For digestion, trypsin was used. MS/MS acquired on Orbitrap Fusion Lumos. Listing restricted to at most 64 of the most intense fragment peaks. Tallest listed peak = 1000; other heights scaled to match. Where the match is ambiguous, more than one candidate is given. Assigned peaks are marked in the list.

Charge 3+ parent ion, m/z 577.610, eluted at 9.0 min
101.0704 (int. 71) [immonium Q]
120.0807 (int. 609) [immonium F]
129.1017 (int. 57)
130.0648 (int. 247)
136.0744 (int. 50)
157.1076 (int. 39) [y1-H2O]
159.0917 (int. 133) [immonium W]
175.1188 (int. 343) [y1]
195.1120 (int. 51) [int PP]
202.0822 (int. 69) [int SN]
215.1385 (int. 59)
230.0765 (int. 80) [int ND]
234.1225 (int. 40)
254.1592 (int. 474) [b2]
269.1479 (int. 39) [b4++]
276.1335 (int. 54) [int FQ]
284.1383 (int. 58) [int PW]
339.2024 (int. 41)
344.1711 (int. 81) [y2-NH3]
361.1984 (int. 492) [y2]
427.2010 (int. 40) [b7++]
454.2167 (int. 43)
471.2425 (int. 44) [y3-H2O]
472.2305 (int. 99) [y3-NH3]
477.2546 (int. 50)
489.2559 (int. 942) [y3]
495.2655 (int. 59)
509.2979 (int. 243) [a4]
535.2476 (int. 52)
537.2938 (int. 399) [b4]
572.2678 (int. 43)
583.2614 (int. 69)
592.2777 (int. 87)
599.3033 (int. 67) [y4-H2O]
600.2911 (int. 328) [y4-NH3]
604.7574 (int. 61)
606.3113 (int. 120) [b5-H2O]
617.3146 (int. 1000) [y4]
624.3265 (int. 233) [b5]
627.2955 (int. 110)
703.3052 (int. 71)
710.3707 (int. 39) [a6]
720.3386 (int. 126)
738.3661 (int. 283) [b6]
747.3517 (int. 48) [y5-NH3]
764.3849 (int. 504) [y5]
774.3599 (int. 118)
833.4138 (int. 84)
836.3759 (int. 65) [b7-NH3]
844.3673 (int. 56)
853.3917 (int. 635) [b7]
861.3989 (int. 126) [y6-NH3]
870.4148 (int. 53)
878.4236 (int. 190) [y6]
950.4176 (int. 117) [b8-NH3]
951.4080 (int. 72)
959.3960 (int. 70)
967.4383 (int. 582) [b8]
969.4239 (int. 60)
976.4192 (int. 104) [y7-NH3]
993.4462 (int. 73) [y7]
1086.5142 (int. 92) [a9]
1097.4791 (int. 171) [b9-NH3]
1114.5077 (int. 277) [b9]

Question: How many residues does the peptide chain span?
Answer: 13 residues.

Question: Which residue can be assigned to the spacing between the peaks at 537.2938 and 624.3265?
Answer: Here the gap is 87.0327, a match for serine (S) with its residue mass of 87.0320.

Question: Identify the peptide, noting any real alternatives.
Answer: RPPWSNDNFQQWR
Match probability: 99%